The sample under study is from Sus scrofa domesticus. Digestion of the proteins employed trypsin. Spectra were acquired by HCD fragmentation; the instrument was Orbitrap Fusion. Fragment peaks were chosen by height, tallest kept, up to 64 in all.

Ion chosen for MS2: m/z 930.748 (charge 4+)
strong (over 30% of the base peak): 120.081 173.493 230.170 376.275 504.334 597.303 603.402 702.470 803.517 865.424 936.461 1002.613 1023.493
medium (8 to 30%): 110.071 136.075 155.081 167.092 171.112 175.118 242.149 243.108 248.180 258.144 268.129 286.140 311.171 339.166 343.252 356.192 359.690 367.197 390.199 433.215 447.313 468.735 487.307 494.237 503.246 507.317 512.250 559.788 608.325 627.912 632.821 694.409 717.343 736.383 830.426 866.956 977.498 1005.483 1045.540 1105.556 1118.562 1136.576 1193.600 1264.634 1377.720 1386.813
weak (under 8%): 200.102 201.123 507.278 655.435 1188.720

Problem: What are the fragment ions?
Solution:
136.075: Imm-Y
155.081: int GP
171.112: int LG
200.102: int AQ
201.123: int SL
230.170: cleaved tag
242.149: int LQ
243.108: int QN
258.144: int SLG
268.129: int PTS-H2O
286.140: int PTS
356.192: int LQN
376.275: y1
487.307: y2-NH3
504.334: y2
507.278: b2
603.402: y3
608.325: b3
702.470: y4
736.383: b4
803.517: y5
865.424: b5
936.461: b6
1002.613: y7
1005.483: b7-H2O
1023.493: b7
1118.562: b8-H2O
1136.576: b8
1188.720: y9
1193.600: b9
1264.634: b10
1377.720: b11
1386.813: y11

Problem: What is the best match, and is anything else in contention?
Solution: [TMT6plex]-NYTQEASLGALQNLTAGSGPMPTSVAQTVVQK[TMT6plex] [0.99]

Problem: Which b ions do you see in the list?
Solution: b2, b3, b4, b5, b6, b7, b8, b9, b10 and b11.

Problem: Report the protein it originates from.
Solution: Plakophilin-2 (A0A8D1HQF3), residues 652 to 683 (other genes whose proteins hold it: 5).

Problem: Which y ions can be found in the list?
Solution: y1, y2, y3, y4, y5, y7, y9 and y11.

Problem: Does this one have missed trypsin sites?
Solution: It has none.